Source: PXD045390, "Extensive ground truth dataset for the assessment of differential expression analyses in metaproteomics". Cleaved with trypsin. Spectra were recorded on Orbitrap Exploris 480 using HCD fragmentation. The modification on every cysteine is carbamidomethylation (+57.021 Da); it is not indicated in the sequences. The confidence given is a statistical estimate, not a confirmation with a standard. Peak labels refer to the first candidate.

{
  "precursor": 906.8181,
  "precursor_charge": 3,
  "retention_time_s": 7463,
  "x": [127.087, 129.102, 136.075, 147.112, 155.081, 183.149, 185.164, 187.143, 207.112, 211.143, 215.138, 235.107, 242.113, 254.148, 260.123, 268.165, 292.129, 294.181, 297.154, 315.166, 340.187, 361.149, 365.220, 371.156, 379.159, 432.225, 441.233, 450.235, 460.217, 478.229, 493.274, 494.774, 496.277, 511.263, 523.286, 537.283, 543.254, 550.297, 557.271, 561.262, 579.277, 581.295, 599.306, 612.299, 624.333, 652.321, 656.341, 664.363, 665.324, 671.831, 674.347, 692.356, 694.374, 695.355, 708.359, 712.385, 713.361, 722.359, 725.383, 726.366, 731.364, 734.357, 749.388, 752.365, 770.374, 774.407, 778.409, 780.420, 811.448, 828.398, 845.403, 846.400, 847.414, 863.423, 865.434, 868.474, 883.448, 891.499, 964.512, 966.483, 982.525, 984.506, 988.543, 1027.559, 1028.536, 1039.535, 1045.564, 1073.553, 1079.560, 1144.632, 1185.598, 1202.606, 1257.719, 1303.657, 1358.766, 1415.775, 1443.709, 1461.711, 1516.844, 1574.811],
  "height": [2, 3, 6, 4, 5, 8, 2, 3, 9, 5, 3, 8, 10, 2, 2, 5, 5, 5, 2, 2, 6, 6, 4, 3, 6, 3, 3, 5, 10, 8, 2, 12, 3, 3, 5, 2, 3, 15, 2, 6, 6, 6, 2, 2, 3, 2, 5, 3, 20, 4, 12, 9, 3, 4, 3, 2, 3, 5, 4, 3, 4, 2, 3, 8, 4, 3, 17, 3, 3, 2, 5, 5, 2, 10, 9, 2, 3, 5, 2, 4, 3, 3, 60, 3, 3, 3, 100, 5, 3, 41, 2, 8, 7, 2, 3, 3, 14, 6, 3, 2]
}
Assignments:
internal-GP-CO: 127.087
y1-H2O: 129.102
imm. Y: 136.075
y1: 147.112
internal-GP: 155.081
internal-PL-CO: 183.149
internal-TI-CO: 187.143
a2: 207.112
internal-PL: 211.143
internal-TI: 215.138
b2: 235.107
internal-TGT-H2O: 242.113
internal-VGP: 254.148
internal-TGT: 260.123
internal-GPL: 268.165
b3: 292.129
y2: 294.181
internal-PLE: 340.187
b4-H2O: 361.149
y3: 365.220
b4: 379.159
internal-PLET: 441.233
a5: 450.235
b5-H2O: 460.217
b5: 478.229
y4: 493.274
y9²⁺: 494.774
internal-PLIDG: 496.277
y10²⁺: 523.286
y5: 550.297
b6-H2O: 561.262
b6: 579.277
internal-PLETGT: 599.306
internal-PLIDGQ: 624.333
a7: 664.363
y6: 665.324
b7-H2O: 674.347
b7: 692.356
b8-H2O: 731.364
b8: 749.388
y7: 778.409
b9-H2O: 845.403
b9-NH3: 846.400
b9: 863.423
y8: 891.499
y9: 988.543
y10-H2O: 1027.559
y10-NH3: 1028.536
y10: 1045.564
b11: 1073.553
y11: 1144.632
b12: 1202.606
y12: 1257.719
b13: 1303.657
y13: 1358.766
y14: 1415.775
b15-H2O: 1443.709
b15: 1461.711
y15: 1516.844
b16: 1574.811
Possible peptides:
1) AYGSVTIGNPLETGTLVGPLIDGQAFK, secure
Modified residues: none
Calculated mass: 2717.4276 Da
Intensity explained: 80%
Bond coverage: 24 of 26
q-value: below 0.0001
Measured neutral mass: 2717.432 Da
Order not shown by the fragments: A1-Y2, P10-L11